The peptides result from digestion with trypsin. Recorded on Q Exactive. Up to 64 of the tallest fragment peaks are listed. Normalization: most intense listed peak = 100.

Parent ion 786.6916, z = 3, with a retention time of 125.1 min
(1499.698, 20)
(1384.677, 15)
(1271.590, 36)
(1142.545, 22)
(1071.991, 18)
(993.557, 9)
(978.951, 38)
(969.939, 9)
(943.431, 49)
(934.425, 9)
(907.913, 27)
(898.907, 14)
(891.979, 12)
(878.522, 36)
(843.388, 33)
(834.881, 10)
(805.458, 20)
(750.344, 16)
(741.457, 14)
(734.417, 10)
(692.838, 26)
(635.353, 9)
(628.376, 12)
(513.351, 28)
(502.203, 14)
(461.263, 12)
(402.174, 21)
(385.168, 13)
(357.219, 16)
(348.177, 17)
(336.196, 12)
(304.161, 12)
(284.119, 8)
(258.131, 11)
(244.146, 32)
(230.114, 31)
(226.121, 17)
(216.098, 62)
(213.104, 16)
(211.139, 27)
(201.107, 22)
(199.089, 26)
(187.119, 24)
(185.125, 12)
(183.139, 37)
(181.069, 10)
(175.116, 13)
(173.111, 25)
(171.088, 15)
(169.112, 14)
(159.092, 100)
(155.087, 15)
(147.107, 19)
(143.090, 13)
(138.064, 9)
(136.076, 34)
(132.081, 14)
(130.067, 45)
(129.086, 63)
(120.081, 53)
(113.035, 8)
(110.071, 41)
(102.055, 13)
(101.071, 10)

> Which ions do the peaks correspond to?
y4 513.351 | y5 +D 628.376 | y6 +L 741.457 | y7 +H 878.522 | y8 +D 993.557 | y9 +C(mmts) 1142.545 | y10 +E 1271.590 | y11 +I 1384.677 | y11++ 692.838 | y12 +D 1499.698 | y13++ +W 843.388 | y14++ +E 907.913 | y15++ +A 943.431 | y16++ +A 978.951 | y17++ +W 1071.991 | b2 +TN 216.098 | b3 +W 402.174 | y13-NH3++ 834.881 | y14-H2O++ 898.907 | y15-H2O++ 934.425 | y16-H2O++ 969.939 | imm(E) 102.055 | imm(H) 110.071 | imm(W) 159.092

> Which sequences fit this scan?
{"TNWAAEWDIEC(mmts)DHLDRPIK": "99%"}

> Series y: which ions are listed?
y4, y5, y6, y7, y8, y9, y10, y11, y12, y13, y14, y15, y16 and y17.

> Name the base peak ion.
You are looking at imm(W) at m/z 159.092, which corresponds to the immonium ion of tryptophan.